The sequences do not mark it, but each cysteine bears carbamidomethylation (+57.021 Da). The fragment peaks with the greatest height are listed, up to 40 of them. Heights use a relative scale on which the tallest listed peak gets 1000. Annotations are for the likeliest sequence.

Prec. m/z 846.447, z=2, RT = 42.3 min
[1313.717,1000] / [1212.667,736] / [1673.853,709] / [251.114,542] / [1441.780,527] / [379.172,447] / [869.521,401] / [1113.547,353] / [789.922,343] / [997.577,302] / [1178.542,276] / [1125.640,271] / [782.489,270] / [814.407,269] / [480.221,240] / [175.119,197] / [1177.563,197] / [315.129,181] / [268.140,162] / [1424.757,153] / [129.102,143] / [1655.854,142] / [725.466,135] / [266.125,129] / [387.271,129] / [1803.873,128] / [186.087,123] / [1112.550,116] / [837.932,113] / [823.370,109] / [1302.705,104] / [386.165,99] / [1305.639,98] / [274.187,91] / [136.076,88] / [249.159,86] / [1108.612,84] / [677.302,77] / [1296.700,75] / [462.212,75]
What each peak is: 175.119: y1, 274.187: y2, 387.271: y3, 725.466: y6, 782.489: y7, 869.521: y8, 997.577: y9, 1125.640: y10, 1212.667: y11, 1313.717: y12, 1441.780: y13, 789.922: y14^2, 251.114: b2, 379.172: b3, 480.221: b4, 823.370: b7, 1177.563: b11, 1108.612: y10-NH3, 1296.700: y12-NH3, 1424.757: y13-NH3, 462.212: b4-H2O, 677.302: b6-H2O, 837.932: precursor-NH3^2, 266.125: int(HQ)
Best match: (+42.01)-AHQTSQQSGPLQLVR (confidence 99%)
Modifications: acetylation on the N-terminus; Monoisotopic mass: 1690.8751 Da; Share of listed intensity explained: 68%; Backbone bonds with an ion: 13 of 14; Protein match: Uncharacterized protein (SMACR_03361, A0A8S8ZXA9); Location: 2-16

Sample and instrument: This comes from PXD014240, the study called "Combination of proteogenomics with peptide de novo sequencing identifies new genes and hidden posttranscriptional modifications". organism=Sordaria macrospora. Sample conditions: strain: R19027 (wild type); genotype: wild type; genome: PRJNA391581; material: mycelium; time: 7 days; medium: BMM liquid medium; method: trypsin digestion, pH 8. The protein sample was treated with trypsin for digestion.